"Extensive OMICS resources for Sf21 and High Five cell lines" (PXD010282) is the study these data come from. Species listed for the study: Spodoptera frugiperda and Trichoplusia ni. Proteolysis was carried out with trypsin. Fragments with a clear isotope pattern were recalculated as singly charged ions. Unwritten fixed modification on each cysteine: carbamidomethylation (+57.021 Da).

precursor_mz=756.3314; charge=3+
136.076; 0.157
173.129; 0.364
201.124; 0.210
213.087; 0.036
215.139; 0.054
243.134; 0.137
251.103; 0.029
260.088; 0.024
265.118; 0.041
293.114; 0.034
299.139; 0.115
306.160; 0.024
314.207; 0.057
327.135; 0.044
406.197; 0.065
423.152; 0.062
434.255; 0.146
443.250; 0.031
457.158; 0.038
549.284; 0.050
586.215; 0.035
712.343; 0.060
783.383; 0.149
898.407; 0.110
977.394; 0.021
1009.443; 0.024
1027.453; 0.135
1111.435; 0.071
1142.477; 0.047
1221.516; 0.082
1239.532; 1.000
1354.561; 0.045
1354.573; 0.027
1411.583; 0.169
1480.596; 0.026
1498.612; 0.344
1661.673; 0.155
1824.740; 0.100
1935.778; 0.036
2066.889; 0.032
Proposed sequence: TVLEYYSGDPDEDAYDMRK
Certainty: 99%
Modifications: none
Molecular formula: C98H143N23O37S
Theoretical neutral mass: 2265.9736 Da
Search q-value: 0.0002
Measured neutral mass: 2265.972 Da
Stretches of unproven order: T1-V2, M17-K19
Explained peaks: imm Y (136.076) | a2 (173.129) | b2 (201.124) | DP internal (213.087) | LE-CO internal (215.139) | LE internal (243.134) | YS internal (251.103) | SGD internal (260.088) | EY-CO internal (265.118) | EY internal (293.114) | YY-CO internal (299.139) | b3 (314.207) | YY internal (327.135) | LEY internal (406.197) | YSGD internal (423.152) | y3 (434.255) | b4 (443.250) | DPDE internal (457.158) | y4 (549.284) | y5 (712.343) | y6 (783.383) | y7 (898.407) | y16++ (977.394) | y8-H2O (1009.443) | y8 (1027.453) | y9 (1142.477) | y10-H2O (1221.516) | y10 (1239.532) | y11 (1354.561) | y12 (1411.583) | y13-H2O (1480.596) | y13 (1498.612) | y14 (1661.673) | y15 (1824.740) | y16-H2O (1935.778)